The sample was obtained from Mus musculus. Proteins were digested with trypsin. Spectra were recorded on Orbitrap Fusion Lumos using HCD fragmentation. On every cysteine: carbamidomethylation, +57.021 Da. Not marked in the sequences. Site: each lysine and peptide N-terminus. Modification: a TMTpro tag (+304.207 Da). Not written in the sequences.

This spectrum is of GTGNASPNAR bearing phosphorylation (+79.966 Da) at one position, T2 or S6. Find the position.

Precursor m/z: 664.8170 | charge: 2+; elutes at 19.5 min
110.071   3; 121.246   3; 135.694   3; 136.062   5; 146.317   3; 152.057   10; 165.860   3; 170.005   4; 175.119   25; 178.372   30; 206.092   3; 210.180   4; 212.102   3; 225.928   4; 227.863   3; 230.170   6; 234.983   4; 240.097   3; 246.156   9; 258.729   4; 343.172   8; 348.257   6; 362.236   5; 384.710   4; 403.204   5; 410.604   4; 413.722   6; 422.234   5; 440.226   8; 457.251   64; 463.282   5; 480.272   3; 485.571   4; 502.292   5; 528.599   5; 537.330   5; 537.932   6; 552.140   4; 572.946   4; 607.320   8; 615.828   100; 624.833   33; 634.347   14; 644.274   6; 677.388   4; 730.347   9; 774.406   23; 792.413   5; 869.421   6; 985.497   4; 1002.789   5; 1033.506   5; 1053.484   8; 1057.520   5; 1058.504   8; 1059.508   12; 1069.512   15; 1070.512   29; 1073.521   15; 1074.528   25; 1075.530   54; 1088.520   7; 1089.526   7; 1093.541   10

It is on S6, making the peptide GTGNAS[+79.9663]PNAR. Placement on S6 fits b2 at 463.282 and b4 at 634.347; placement on T2 does not.

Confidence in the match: near certain, 99%
Explained peaks: y1 175.119, y2 246.156, y3-17 343.172, b1 362.236, y4-17 440.226, y4 457.251, b2 463.282, b3-18 502.292, parent-98^2 615.828, b4 634.347, b6-98 774.406, y9-98 869.421, b8-98 985.497